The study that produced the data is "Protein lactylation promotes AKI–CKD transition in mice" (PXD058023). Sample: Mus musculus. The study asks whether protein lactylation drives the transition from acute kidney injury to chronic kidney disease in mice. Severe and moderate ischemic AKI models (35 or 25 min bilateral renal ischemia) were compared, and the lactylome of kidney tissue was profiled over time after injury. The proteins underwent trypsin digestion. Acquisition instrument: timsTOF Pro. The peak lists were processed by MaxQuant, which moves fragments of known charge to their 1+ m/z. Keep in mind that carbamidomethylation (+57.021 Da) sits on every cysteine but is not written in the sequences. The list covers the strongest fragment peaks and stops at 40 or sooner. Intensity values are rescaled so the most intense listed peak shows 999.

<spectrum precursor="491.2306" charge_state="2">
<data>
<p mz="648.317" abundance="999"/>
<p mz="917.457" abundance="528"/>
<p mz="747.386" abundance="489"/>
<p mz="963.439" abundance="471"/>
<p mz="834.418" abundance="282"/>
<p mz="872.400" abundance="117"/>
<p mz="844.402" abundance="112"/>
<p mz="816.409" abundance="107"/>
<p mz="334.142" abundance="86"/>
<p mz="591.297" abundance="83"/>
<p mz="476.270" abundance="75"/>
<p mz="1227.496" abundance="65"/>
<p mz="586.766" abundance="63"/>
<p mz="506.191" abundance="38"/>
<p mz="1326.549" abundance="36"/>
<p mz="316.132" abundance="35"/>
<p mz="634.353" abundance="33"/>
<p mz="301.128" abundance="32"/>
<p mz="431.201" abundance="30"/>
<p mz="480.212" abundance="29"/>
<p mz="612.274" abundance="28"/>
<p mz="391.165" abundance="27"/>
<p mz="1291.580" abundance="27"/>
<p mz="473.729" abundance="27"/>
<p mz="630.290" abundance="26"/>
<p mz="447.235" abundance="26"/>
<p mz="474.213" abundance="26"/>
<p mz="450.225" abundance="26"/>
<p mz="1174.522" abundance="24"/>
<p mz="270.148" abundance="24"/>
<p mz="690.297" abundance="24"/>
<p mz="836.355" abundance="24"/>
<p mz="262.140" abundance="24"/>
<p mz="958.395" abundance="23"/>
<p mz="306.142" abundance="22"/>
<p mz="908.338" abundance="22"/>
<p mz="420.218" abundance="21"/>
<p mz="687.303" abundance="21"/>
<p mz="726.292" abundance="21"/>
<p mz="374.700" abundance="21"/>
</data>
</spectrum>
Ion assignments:
y2 +DK 262.140
y3 +K(hib) 476.270
y4 +D 591.297
y5 +G 648.317
y6 +V 747.386
y7 +S 834.418
b3 +M(ox)SV 334.142
b4 +G 391.165
b5 +D 506.191
y7-H2O 816.409
b3-H2O 316.132
Candidates, best first:
1) M(ox)SVGDK(hib)DK - 90%
Modifications: oxidation on M1 and hydroxyisobutyrylation on K6
Elemental formula: C39H68N10O17S
Mass error: -1.8 ppm
Explained intensity: 54%
Bond coverage: 6 of 7
Source protein: Quinone oxidoreductase (Cryz, P47199)
Position in protein: 211-218
Order not fixed by the main ion series: D7-K8